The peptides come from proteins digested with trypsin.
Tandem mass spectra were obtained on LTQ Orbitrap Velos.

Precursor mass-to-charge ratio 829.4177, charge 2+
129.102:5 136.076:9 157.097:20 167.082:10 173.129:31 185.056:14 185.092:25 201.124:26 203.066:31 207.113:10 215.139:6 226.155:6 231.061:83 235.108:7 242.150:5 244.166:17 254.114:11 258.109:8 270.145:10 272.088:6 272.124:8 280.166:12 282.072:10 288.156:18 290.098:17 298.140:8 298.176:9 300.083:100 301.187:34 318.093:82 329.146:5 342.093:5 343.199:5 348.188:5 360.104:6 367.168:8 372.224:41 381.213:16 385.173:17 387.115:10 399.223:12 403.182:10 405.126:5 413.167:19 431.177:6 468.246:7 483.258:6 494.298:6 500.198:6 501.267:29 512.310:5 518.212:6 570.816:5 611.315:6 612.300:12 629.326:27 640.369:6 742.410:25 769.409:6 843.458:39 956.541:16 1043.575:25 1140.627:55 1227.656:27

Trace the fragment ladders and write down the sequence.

For precursor m/z 829.4177 and charge 2+: neutral mass 1656.821 Da.

For the y series, read from the C-terminus and start from water plus a proton (19.018):
y2 244.166: +225.148 = a gap, perhaps K + P
y3 301.187: +57.021 = G
y4 372.224: +71.037 = A
y5 501.267: +129.043 = E
y6 629.326: +128.059 = Q
y7 742.410: +113.084 = L/I
y8 843.458: +101.048 = T
y9 956.541: +113.083 = L/I
y10 1043.575: +87.034 = S
y11 1140.627: +97.052 = P
y12 1227.656: +87.029 = S
What remains between the final y ion and the whole peptide (MH+)? 430.17 = a gap, left open

b series | from N-terminus | start H+ (1.007):
b2 231.061: +230.054 = maybe D + D
b3 318.093: +87.032 = S
b4 431.177: +113.084 = L/I
b5 518.212: +87.035 = S

Reading, N- to C-terminus: [230.054]SLSPSLTLQEAG[225.148] (unresolved stretches are given as masses). Any L could be I.

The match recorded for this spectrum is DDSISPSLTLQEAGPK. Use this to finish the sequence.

DD weighs 230.054, for the gap of 230.054.
PK weighs 225.148, for the gap of 225.148.
Total: 1656.821 Da calculated, 1656.821 Da from the precursor.

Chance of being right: 99%
Annotation: 244.166: y2, 301.187: y3, 372.224: y4, 501.267: y5, 629.326: y6, 742.410: y7, 843.458: y8, 956.541: y9, 1043.575: y10, 1140.627: y11, 570.816: y11++, 1227.656: y12, 231.061: b2, 318.093: b3, 431.177: b4, 518.212: b5, 129.102: y1-H2O, 226.155: y2-H2O, 483.258: y5-H2O, 611.315: y6-H2O, 612.300: y6-NH3, 300.083: b3-H2O, 413.167: b4-H2O, 500.198: b5-H2O, 203.066: a2, 290.098: a3, 403.182: a4, 157.097: internal SP-CO, 167.082: internal SP-H2O, 173.129: internal SI-CO, 185.092: internal SP, 201.124: internal SI, 215.139: internal LT, 242.150: internal LQ, 254.114: internal SPS-H2O, 258.109: internal QE, 270.145: internal SIS-H2O, 272.124: internal SPS, 280.166: internal ISP-H2O, 288.156: internal SIS, 298.176: internal ISP, 329.146: internal QEA, 343.199: internal TLQ, 399.223: internal PSLT, 512.310: internal PSLTL, 640.369: internal PSLTLQ